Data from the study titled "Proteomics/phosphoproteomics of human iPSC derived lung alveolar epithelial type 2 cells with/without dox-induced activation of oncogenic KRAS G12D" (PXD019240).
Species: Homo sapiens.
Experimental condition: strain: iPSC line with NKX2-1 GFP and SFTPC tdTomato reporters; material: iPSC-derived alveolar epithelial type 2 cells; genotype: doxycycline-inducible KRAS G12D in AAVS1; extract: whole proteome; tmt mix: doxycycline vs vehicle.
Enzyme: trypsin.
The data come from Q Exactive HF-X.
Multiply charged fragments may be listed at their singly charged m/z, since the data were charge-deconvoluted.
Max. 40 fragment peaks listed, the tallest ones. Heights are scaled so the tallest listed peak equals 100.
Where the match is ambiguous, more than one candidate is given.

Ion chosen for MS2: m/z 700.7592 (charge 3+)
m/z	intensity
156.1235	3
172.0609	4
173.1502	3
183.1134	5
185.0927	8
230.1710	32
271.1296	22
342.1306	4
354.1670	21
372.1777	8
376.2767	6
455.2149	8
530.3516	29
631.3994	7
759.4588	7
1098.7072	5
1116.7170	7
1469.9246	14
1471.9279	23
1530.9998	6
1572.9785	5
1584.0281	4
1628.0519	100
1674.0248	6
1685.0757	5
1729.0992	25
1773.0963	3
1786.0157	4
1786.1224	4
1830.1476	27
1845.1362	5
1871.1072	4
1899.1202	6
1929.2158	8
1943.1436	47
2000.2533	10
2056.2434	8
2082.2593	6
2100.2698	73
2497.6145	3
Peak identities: 376.2767 -> y_1+, 530.3516 -> y_3+, 631.3994 -> y_4+, 759.4588 -> y_6+, 1116.7170 -> y_7+, 1098.7072 -> y_7-H2O+, 2100.2698 -> parent+, 230.1710 -> whole tag
Rank 1: [TMT6plex]-AVTTPGK[Succinyl]K[TMT6plex]GATPGK[TMT6plex]
Probability: 0.35
Observed mass: 2099.256 Da